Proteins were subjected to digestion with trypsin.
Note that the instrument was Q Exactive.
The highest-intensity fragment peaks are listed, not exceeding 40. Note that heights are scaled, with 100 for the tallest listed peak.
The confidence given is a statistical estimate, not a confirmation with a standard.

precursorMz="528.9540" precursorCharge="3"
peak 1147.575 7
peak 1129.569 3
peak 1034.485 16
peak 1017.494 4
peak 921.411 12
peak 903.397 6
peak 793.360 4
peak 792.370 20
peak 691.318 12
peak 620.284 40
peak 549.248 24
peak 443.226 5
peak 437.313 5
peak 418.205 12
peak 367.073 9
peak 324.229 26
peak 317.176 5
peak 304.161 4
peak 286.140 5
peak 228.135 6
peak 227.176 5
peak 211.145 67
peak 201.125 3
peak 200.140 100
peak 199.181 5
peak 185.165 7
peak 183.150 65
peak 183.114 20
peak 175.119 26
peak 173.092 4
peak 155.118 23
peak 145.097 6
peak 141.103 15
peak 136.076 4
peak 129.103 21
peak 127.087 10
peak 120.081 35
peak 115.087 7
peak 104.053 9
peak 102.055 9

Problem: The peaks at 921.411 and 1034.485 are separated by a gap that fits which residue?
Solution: Subtraction gives 113.074, which matches the residue mass of leucine or isoleucine (L/I) (113.084).

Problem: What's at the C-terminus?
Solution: It is arginine (R).

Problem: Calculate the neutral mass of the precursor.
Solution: In daltons, 1583.840, from (m/z − 1.00728) × 3.

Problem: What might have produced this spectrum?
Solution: NIPIILETAAMNER - 0.99

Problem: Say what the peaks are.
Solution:
mz,ion
102.06,imm E
104.05,imm M
145.10,internal TA-CO
173.09,internal TA
175.12,y1
183.15,internal IP-CO
199.18,internal II-CO
200.14,a2
211.15,internal IP
227.18,internal II
228.14,b2
304.16,y2
324.23,internal IPI
418.21,y3
437.31,internal IPII
549.25,y4
620.28,y5
691.32,y6
792.37,y7
903.40,y8-H2O
921.41,y8
1034.49,y9
1129.57,y10-H2O
1147.58,y10

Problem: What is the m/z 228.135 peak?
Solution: The m/z 228.135 peak is b2, meaning the first 2 residues (NI), charge 1+.

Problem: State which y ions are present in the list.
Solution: y1, y2, y3, y4, y5, y6, y7, y8, y9 and y10.

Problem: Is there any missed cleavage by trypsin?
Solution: None present.

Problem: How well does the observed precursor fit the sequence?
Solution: Calc. m/z 528.9520, error +3.8 ppm.